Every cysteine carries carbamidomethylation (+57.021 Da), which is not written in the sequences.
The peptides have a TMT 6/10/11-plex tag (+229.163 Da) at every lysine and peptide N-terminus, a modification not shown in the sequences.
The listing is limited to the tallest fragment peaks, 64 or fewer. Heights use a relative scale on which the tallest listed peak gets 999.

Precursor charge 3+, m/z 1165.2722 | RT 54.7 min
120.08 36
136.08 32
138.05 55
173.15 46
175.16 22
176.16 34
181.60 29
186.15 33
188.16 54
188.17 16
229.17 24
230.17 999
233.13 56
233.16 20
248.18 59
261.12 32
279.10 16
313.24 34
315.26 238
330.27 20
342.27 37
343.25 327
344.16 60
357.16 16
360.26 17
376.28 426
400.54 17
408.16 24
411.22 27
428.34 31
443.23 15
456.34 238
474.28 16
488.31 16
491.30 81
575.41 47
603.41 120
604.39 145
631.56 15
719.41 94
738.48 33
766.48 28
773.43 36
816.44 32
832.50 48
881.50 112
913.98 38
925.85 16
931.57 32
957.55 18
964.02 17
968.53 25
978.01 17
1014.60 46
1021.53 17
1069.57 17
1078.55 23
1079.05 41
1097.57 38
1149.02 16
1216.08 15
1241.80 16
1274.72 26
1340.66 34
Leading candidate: ILFYDSEQDKEQSNPYM(ox)VLDIDK, probability 0.99
Mods: oxidation on M17
Elemental formula: C148[13C]12H248N31[15N]3O50S
Monoisotopic mass: 3492.7943 Da
Error: +0.1 ppm
Intensity explained: 81%
Bonds covered: 18 of 22
Protein match: Rho-associated protein kinase 2 (Rock2, Q62868)
Observed mass: 3492.795 Da
Order not fixed by the main ion series: Q8-D9, K10-E11, P15-M17
Assignments:
y1: 376.28
y2: 491.30
y3: 604.39
y4: 719.41
y5: 832.50
y6: 931.57
b1: 343.25
b2: 456.34
b3: 603.41
b4: 766.48
b5: 881.50
b6: 968.53
b7: 1097.57
b9: 1340.66
b11^2: 913.98
b12^2: 978.01
b13^2: 1021.53
b14^2: 1078.55
y2-NH3: 474.28
y7-CH4SO: 1014.60
y9-CH4SO: 1274.72
a1: 315.26
a2: 428.34
a3: 575.41
a4: 738.48
a7: 1069.57
int(PY-CO): 233.13
int(PY): 261.12
int(YD): 279.10
int(PYM(ox)): 408.16
immonium F: 120.08
immonium Y: 136.08
intact tag: 230.17
b14^2 isotope: 1079.05

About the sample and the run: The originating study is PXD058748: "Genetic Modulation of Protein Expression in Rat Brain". Biological source: Rattus norvegicus. Experimental condition: material: whole brain. Cleaved with trypsin. Fragmentation by HCD; spectra measured on Orbitrap Fusion.